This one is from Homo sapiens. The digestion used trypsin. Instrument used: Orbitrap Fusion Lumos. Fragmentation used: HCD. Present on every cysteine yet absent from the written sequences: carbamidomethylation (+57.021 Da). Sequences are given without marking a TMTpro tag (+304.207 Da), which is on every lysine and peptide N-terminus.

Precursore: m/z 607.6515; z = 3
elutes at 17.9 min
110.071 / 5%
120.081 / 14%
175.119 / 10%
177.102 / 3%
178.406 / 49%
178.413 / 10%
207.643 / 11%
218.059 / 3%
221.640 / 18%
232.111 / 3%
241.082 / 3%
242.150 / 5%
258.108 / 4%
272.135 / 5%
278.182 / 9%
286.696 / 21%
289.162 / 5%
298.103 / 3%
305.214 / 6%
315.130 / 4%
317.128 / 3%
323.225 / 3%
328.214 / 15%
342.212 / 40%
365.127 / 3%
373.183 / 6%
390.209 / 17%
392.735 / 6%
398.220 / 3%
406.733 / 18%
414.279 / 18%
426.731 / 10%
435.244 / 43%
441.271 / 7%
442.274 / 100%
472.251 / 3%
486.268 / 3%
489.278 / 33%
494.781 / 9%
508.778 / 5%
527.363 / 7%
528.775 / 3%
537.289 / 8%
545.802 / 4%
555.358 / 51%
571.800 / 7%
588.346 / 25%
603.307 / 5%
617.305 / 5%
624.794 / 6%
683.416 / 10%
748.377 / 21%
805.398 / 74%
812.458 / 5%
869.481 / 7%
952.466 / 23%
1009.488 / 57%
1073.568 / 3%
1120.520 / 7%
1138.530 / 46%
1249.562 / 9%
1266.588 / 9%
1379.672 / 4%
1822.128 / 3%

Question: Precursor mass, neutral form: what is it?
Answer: In daltons, 1819.933, from (m/z − 1.00728) × 3.

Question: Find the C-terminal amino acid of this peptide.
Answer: Arginine [R].

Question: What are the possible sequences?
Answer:
* HLQEGFGCVVTNR (very high, 99%)

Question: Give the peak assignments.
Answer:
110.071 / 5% H immonium
120.081 / 14% F immonium
175.119 / 10% y1
177.102 / 3% unassigned
178.406 / 49% unassigned
178.413 / 10% unassigned
207.643 / 11% unassigned
218.059 / 3% internal GC
221.640 / 18% b1²⁺
232.111 / 3% unassigned
241.082 / 3% unassigned
242.150 / 5% internal LQ
258.108 / 4% internal QE
272.135 / 5% y2-NH3
278.182 / 9% b2²⁺
286.696 / 21% unassigned
289.162 / 5% y2
298.103 / 3% unassigned
305.214 / 6% tag ion
315.130 / 4% internal QEG
317.128 / 3% internal GCV
323.225 / 3% unassigned
328.214 / 15% unassigned
342.212 / 40% b3²⁺
365.127 / 3% internal FGC
373.183 / 6% y3-NH3
390.209 / 17% y3
392.735 / 6% unassigned
398.220 / 3% b4-NH3²⁺
406.733 / 18% b4²⁺
414.279 / 18% a1
426.731 / 10% b5-NH3²⁺
435.244 / 43% b5²⁺
441.271 / 7% unassigned
442.274 / 100% b1
472.251 / 3% y4-NH3
486.268 / 3% unassigned
489.278 / 33% y4
494.781 / 9% unassigned
508.778 / 5% b6²⁺
527.363 / 7% a2
528.775 / 3% b7-NH3²⁺
537.289 / 8% b7²⁺
545.802 / 4% unassigned
555.358 / 51% b2
571.800 / 7% unassigned
588.346 / 25% y5
603.307 / 5% unassigned
617.305 / 5% b8²⁺
624.794 / 6% y11-H2O²⁺
683.416 / 10% b3
748.377 / 21% y6
805.398 / 74% y7
812.458 / 5% b4
869.481 / 7% b5
952.466 / 23% y8
1009.488 / 57% y9
1073.568 / 3% b7
1120.520 / 7% y10-H2O
1138.530 / 46% y10
1249.562 / 9% y11-NH3
1266.588 / 9% y11
1379.672 / 4% y12
1822.128 / 3% unassigned